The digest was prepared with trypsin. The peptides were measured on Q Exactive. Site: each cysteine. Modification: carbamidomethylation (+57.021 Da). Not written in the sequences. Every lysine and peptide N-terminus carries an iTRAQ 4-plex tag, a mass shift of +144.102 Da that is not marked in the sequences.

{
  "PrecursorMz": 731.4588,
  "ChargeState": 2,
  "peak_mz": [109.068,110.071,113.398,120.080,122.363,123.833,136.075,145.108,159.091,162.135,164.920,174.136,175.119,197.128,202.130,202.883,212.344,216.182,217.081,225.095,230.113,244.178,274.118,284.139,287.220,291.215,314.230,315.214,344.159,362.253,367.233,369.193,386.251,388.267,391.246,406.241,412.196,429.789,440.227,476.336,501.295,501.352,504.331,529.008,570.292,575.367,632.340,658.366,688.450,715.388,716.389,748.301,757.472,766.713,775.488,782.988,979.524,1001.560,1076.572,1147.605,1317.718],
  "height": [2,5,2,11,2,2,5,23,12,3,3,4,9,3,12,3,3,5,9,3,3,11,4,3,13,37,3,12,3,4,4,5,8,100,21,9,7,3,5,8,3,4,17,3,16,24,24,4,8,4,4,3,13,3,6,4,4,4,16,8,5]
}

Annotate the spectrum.
y1: 291.215
y2: 388.267
y3: 501.352
b1: 244.178
b2: 391.246
b3: 504.331
b4: 575.367
b5: 688.450
b6: 775.488
b6-H2O: 757.472
a1: 216.182
a3: 476.336
int(SW): 274.118
F immonium: 120.080
W immonium: 159.091
whole tag: 145.108

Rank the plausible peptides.
1) VFIALSWIPK, near certain, 99%

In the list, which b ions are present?
b1, b2, b3, b4, b5 and b6.

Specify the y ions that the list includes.
y1, y2 and y3.